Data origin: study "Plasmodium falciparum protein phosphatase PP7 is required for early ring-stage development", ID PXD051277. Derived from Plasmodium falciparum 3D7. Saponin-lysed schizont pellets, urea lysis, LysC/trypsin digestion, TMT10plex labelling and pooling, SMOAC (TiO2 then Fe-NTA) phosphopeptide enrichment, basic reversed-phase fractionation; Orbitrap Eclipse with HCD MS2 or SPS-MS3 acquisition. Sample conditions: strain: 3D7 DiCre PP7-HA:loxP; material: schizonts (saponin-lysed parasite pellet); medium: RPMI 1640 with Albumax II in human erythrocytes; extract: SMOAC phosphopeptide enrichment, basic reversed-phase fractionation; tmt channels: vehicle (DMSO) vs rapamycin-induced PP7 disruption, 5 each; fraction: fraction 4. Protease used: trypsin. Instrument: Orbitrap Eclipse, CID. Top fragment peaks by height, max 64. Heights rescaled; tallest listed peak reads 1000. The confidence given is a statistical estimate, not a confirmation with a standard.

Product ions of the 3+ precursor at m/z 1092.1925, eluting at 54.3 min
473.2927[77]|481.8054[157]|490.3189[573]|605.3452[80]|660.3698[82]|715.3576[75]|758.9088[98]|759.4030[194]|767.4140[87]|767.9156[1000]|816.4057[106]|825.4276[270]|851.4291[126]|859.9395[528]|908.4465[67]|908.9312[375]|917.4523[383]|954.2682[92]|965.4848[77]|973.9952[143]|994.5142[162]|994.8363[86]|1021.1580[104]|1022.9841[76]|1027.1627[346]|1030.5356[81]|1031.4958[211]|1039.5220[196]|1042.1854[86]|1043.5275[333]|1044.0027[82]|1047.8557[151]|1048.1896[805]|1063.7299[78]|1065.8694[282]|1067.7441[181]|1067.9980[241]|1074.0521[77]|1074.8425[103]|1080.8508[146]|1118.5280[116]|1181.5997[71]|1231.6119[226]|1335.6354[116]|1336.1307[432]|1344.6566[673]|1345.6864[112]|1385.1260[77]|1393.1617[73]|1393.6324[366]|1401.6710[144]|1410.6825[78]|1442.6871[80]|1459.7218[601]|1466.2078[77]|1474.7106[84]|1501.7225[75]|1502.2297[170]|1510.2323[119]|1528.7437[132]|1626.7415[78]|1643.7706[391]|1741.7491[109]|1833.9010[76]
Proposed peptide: [TMT6plex]-EQNNTTNSLIDS[Phospho]DTNNNEK[TMT6plex]NNK[TMT6plex] 0.70; [TMT6plex]-EQNNTTNSLIDSDT[Phospho]NNNEK[TMT6plex]NNK[TMT6plex] 0.15
Localization is not certain.
Source protein: Ubiquitin carboxyl-terminal hydrolase, putative (PF3D7_0726500, Q8IBJ1)
Residues: 578-599
Measured neutral mass: 3273.556 Da
Explained peaks (best match):
473.2927[77] <y2-NH3>|481.8054[157] <?>|490.3189[573] <y2>|605.3452[80] <?>|660.3698[82] <?>|715.3576[75] <b4>|758.9088[98] <y9-NH3^2>|759.4030[194] <?>|767.4140[87] <?>|767.9156[1000] <?>|816.4057[106] <b5>|825.4276[270] <?>|851.4291[126] <?>|859.9395[528] <?>|908.4465[67] <?>|908.9312[375] <?>|917.4523[383] <b6>|954.2682[92] <?>|965.4848[77] <?>|973.9952[143] <?>|994.5142[162] <?>|994.8363[86] <?>|1021.1580[104] <?>|1022.9841[76] <?>|1027.1627[346] <?>|1030.5356[81] <?>|1031.4958[211] <b7>|1039.5220[196] <?>|1042.1854[86] <?>|1043.5275[333] <?>|1044.0027[82] <?>|1047.8557[151] <?>|1048.1896[805] <?>|1063.7299[78] <?>|1065.8694[282] <?>|1067.7441[181] <?>|1067.9980[241] <?>|1074.0521[77] <?>|1074.8425[103] <?>|1080.8508[146] <?>|1118.5280[116] <b8>|1181.5997[71] <?>|1231.6119[226] <b9>|1335.6354[116] <?>|1336.1307[432] <?>|1344.6566[673] <?>|1345.6864[112] <?>|1385.1260[77] <?>|1393.1617[73] <?>|1393.6324[366] <?>|1401.6710[144] <?>|1410.6825[78] <?>|1442.6871[80] <b11-NH3>|1459.7218[601] <b11>|1466.2078[77] <?>|1474.7106[84] <?>|1501.7225[75] <?>|1502.2297[170] <?>|1510.2323[119] <?>|1528.7437[132] <b12-H3PO4>|1626.7415[78] <?>|1643.7706[391] <b13-H3PO4>|1741.7491[109] <b13>|1833.9010[76] <?>